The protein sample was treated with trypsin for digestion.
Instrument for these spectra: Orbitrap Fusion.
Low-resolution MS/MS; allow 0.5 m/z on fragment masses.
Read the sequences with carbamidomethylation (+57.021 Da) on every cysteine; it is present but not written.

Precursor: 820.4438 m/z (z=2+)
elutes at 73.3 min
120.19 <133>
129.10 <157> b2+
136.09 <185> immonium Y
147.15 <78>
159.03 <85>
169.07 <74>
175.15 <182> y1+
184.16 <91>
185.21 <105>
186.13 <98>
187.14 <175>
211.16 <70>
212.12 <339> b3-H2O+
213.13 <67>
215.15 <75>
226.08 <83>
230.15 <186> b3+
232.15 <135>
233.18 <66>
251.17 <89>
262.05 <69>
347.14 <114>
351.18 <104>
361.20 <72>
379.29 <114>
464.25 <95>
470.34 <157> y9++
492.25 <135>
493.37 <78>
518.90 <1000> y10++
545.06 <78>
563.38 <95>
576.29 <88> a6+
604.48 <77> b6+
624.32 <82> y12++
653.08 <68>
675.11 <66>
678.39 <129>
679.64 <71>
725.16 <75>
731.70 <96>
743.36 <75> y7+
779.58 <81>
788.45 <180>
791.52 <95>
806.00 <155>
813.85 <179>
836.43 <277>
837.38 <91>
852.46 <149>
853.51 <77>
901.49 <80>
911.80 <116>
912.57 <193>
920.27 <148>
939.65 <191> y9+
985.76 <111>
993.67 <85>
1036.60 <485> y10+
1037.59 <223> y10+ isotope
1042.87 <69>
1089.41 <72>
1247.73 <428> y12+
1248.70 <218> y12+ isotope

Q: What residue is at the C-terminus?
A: Arginine, written R.

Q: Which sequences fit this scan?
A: GATYPNPPVGAVILDR
How sure: 99%

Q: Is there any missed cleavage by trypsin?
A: There are none.